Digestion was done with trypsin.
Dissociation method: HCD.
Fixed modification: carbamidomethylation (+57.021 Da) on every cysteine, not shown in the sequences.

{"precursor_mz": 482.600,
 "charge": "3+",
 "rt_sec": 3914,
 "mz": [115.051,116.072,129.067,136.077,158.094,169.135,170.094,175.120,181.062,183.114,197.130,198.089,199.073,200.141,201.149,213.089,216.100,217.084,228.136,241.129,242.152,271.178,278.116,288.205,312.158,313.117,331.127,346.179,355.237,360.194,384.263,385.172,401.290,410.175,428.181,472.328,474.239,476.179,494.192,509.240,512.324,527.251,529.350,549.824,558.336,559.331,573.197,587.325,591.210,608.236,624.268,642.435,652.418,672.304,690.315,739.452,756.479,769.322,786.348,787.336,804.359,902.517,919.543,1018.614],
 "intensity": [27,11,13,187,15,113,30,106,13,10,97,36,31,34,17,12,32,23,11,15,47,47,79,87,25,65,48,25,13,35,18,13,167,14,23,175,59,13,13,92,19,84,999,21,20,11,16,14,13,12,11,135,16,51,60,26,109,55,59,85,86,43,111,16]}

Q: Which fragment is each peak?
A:
mz,ion
529.350,y5
136.077,imm(Y)
472.328,y4
401.290,y3
642.435,y6
169.135,int(PV-28)
919.543,y8
756.479,y7
175.120,y1
197.130,int(PV)
509.240,b6-18
288.205,y2
804.359,b8
787.336,b8-17
527.251,b6
278.116,int(YN)
313.117,b4-18
690.315,b7
474.239,int(PVYN)
786.348,b8-18
672.304,b7-18
331.127,b4
242.152,int(IGA)
271.178,y2-17
902.517,y8-17
198.089,b3-18
360.194,int(PVY)
200.141,int(NI-28)
216.100,b3
199.073,int(TD-18)
115.051,b2
739.452,y7-17
312.158,int(DPV)
428.181,b5
217.084,int(TD)
549.824,y10-17(2+)
558.336,y10(2+)
512.324,y5-17
384.263,y3-17
201.149,y3(2+)
1018.614,y9
158.094,y1-17
587.325,int(PVYNI)
129.067,int(GA)
355.237,int(IGAL)
213.089,int(DP)
228.136,int(NI)

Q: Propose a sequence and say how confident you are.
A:
1. GGTDPVYNIGALLR (firm, 99%)